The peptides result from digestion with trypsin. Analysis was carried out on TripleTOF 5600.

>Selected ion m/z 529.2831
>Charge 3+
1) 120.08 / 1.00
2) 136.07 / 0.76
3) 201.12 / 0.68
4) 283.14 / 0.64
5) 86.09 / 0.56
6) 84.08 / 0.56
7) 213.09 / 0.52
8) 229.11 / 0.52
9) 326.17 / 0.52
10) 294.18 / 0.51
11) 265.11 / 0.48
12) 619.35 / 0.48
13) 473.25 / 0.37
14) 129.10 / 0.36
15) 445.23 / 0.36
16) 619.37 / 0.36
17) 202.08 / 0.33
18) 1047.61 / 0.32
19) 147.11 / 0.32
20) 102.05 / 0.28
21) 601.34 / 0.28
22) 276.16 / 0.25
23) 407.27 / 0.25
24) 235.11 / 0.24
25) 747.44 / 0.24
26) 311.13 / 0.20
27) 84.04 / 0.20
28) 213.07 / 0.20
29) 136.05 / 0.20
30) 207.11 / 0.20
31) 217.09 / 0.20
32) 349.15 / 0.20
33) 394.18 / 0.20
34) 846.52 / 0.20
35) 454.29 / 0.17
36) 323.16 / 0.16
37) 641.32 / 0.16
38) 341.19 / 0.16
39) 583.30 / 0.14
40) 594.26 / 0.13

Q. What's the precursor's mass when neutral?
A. 1584.827 Da = 3 × (m/z − 1.00728).

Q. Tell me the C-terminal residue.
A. K, lysine.

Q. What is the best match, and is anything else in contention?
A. VEYFSNVKPDLFK [99%]

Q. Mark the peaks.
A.
  136.07 Imm-Y
  147.11 y1
  201.12 a2
  294.18 y2
  326.17 int PDL
  349.15 int FSN
  407.27 y3
  601.34 y5-H2O
  619.35 y5
  747.44 y6
  846.52 y7
  1047.61 y9